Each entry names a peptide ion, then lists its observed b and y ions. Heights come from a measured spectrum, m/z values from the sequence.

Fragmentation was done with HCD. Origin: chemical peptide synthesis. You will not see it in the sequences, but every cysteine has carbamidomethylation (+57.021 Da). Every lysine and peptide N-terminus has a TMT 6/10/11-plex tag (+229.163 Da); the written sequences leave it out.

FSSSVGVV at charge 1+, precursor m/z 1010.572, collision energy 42
893.493: 2 b7, 794.425: 26 b6, 737.403: 19 b5, 638.335: 90 b4, 551.303: 96 b3, 464.271: 80 b2
377.239: 100 b1, 217.155: 2 y2, 118.086: 1 y1

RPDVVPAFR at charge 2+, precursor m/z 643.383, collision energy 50
900.494: 10 y8, 803.441: 3 y7, 796.488: 3 b5, 697.419: 16 b4, 688.414: 26 y6, 598.351: 72 b3
589.346: 8 y5, 556.327: 7 b8++, 490.277: 33 y4, 483.324: 7 b2, 447.274: 3 b6++, 398.748: 7 b5++
393.224: 5 y3, 386.271: 28 b1, 349.213: 13 b4++, 322.187: 11 y2, 175.119: 100 y1

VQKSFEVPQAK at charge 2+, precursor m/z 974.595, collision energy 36
1619.952: 4 y10, 1572.915: 4 b10, 1276.767: 56 b7, 1177.698: 73 b6, 1134.636: 12 y8, 1048.656: 14 b5
1047.604: 11 y7, 901.587: 12 b4, 900.535: 7 y6, 814.555: 17 b3, 810.480: 10 y10++, 786.961: 5 b10++
771.493: 13 y5, 746.450: 6 y9++, 672.424: 100 y4, 638.887: 12 b7++, 589.353: 15 b6++, 575.371: 6 y3
457.297: 11 b2, 447.313: 20 y2, 376.276: 31 y1, 329.239: 13 b1

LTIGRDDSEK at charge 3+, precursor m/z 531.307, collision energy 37
822.404: 18 y5, 707.377: 19 y4, 625.333: 28 y9++, 614.407: 14 b4, 608.822: 16 b9++, 592.350: 81 y3
574.809: 9 y8++, 557.386: 19 b3, 544.301: 4 b8++, 518.267: 5 y7++, 505.318: 25 y2, 500.785: 100 b7++
444.302: 33 b2, 443.271: 21 b6++, 385.758: 18 b5++, 376.276: 49 y1, 343.254: 19 b1

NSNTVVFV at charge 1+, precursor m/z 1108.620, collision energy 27
991.541: 44 b7, 844.473: 100 b6, 745.404: 74 b5, 646.336: 27 b4, 545.288: 11 b3, 431.245: 7 b2
344.213: 9 b1

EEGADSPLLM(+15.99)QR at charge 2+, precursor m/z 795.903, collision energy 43
1028.510: 7 b8, 915.426: 7 b7, 818.373: 44 b6, 731.341: 100 b5, 616.314: 24 b4, 545.277: 31 b3
488.255: 27 b2, 359.213: 39 b1, 303.178: 15 y2, 175.119: 47 y1

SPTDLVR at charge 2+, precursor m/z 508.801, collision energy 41
743.414: 24 b5, 700.399: 17 y6, 630.330: 100 b4, 603.346: 2 y5, 515.303: 3 b3, 502.298: 4 y4
387.271: 53 y3, 350.703: 2 y6++, 317.202: 25 b1, 274.187: 5 y2, 175.119: 61 y1

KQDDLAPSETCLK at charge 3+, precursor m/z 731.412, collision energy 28
1247.687: 3 y9, 1129.662: 12 b6, 1063.566: 21 y7, 1058.625: 3 b5, 966.513: 6 y6, 945.541: 3 b4
879.481: 6 y5, 772.422: 3 b10++, 750.438: 18 y4, 721.898: 12 b9++, 657.377: 6 b8++, 649.390: 15 y3
613.861: 6 b7++, 567.805: 6 y8++, 565.335: 100 b6++, 532.286: 41 y7++, 529.816: 35 b5++, 489.360: 15 y2
473.274: 91 b4++, 415.760: 38 b3++, 376.276: 24 y1

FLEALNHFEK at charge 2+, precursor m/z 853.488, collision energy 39
1330.699: 14 b9, 1329.736: 14 y9, 1216.652: 16 y8, 1201.657: 7 b8, 1087.610: 21 y7, 1054.588: 24 b7
1016.573: 22 y6, 917.529: 67 b6, 903.489: 37 y5, 803.486: 55 b5, 789.446: 53 y4, 690.402: 88 b4
665.372: 3 y9++, 652.387: 73 y3, 619.365: 100 b3, 527.798: 7 b7++, 505.318: 51 y2, 490.323: 45 b2
452.248: 2 y5++, 377.239: 85 b1, 376.276: 70 y1

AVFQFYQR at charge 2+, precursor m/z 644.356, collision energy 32
613.309: 17 y4, 547.344: 64 b3, 466.241: 13 y3, 400.276: 79 b2, 303.178: 15 y2, 301.207: 89 b1
175.119: 100 y1

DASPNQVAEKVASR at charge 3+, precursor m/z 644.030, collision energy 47
1427.817: 3 y11, 1141.569: 2 b9, 1088.662: 3 y8, 1012.526: 2 b8, 989.594: 12 y7, 941.489: 3 b7
918.557: 3 y6, 842.421: 13 b6, 789.514: 5 y5, 714.362: 22 b5, 665.886: 2 y10++, 503.266: 100 b3
432.257: 9 y4, 416.234: 39 b2, 395.261: 3 y5++, 345.197: 47 b1, 333.188: 9 y3, 262.151: 5 y2
175.119: 29 y1